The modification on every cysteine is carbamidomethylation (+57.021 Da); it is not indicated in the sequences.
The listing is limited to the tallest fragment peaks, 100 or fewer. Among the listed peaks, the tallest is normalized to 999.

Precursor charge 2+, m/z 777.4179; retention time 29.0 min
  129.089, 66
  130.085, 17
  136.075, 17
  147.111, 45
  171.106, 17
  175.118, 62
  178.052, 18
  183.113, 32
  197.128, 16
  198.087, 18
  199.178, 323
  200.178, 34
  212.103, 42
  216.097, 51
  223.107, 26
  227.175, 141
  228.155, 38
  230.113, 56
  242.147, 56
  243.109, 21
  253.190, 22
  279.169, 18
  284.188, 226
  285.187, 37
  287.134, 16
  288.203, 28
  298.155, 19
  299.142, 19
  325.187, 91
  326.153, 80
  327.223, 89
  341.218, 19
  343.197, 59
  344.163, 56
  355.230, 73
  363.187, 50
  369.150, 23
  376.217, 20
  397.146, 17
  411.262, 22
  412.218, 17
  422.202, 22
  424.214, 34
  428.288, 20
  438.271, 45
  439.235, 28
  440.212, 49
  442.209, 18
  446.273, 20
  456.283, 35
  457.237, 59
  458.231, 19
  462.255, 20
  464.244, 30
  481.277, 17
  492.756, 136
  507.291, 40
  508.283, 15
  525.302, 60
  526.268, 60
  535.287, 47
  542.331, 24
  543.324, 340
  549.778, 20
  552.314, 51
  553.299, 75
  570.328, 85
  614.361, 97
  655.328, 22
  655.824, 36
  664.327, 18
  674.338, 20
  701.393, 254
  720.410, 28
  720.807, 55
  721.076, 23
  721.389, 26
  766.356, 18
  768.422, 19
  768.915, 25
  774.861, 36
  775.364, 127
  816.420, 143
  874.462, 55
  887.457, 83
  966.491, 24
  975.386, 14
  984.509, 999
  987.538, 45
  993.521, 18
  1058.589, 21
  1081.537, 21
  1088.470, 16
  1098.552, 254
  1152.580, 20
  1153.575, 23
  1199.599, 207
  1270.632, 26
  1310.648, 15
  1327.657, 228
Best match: IIGATNPADSAPGTIR - 0.99
Modifications: none
Formula: C66H112N20O23
Monoisotopic mass: 1552.8209 Da
Error: +0.2 ppm
Share of listed intensity explained: 64%
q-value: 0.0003
Measured neutral mass: 1552.821 Da
Order not shown by the fragments: G13-T14
Annotated peaks: 175.12 (y1), 288.20 (y2), 446.27 (y4), 543.32 (y5), 614.36 (y6), 701.39 (y7), 816.42 (y8), 887.46 (y9), 984.51 (y10), 492.76 (y10++), 1098.55 (y11), 549.78 (y11++), 1199.60 (y12), 1270.63 (y13), 1327.66 (y14), 664.33 (y14++), 227.18 (b2), 355.23 (b4), 456.28 (b5), 570.33 (b6), 966.49 (y10-H2O), 655.33 (y14-H2O++), 655.82 (y14-NH3++), 438.27 (b5-H2O), 552.31 (b6-H2O), 553.30 (b6-NH3), 720.41 (b8-H2O), 721.39 (b8-NH3), 199.18 (a2), 428.29 (a5), 542.33 (a6), 198.09 (int. TN-H2O), 212.10 (int. NP), 216.10 (int. TN), 230.11 (int. GAT), 287.13 (int. ATN), 343.20 (int. IGAT)

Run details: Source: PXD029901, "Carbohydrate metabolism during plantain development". The sample was prepared from Musa AAB Group. The sample: material: fruit pulp; extract: phenol extraction, ammonium acetate precipitation, tryptic digest. Digested with trypsin. Instrument = Q Exactive.